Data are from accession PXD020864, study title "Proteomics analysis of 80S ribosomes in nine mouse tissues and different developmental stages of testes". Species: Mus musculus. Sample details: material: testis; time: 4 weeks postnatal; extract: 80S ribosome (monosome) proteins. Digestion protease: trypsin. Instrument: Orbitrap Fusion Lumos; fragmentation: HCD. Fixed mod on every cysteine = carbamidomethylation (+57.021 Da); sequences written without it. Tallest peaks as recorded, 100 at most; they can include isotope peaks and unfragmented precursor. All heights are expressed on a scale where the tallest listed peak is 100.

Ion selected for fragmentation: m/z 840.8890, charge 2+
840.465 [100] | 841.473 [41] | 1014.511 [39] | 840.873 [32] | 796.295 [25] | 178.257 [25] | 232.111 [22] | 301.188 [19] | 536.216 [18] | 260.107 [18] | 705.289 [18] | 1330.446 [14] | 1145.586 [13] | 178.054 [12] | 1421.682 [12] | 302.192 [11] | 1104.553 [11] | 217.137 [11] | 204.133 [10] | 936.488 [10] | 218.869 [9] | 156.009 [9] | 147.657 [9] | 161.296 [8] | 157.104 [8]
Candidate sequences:
#1 CVFEMPNENDKLGK [probable, 90%]
Modified residues: only the fixed ones | Error: -0.8 ppm | Cleavages seen: 4 of 13 | Source protein: Vesicle-associated membrane protein-associated protein A (Vapa, A0A3B2W837) | Neutral mass: 1679.763 Da | Stretches of unproven order: C1-V2, F3-E4, P6-L12, G13-K14
Assignments: y2 (204.133), a2 (232.111), b2 (260.107), b4 (536.216), y9 (1014.511), y12 (1421.682)